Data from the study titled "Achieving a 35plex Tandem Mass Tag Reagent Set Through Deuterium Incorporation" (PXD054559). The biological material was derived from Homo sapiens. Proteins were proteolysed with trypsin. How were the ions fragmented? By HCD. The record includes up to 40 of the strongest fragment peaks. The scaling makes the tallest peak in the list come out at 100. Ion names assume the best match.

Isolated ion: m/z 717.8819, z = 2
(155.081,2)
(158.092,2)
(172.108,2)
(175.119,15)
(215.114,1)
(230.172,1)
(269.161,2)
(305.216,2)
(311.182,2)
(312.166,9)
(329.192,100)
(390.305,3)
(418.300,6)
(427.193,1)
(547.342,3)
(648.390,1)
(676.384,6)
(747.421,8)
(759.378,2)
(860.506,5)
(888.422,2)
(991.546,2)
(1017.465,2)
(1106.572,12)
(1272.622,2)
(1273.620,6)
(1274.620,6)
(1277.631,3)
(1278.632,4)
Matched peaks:
y1 +R	175.12
y3 +PG	329.19
y7	759.38
y8 +E	888.42
y9 +E	1017.47
b1 +(tmtpro)-I	418.30
b2 +E	547.34
b3 +E	676.38
b4 +A	747.42
b5 +L	860.51
b6 +M	991.55
b7 +D	1106.57
y1-NH3	158.09
y2-NH3	215.11
y3-H2O	311.18
y3-NH3	312.17
y4-NH3	427.19
a1	390.31
a3	648.39
internal-PG	155.08
intact tag	305.22
Assignment: (tmtpro)-IEEALMDPGR, 99%
Elemental formula: C55[13C]7H104N14[15N]2O20S
Theoretical neutral mass: 1433.7509 Da
Mass error: -1.2 ppm
Matched intensity: 88%
Bond coverage: 8 of 9
Taxon: Homo sapiens
Measured neutral mass: 1433.749 Da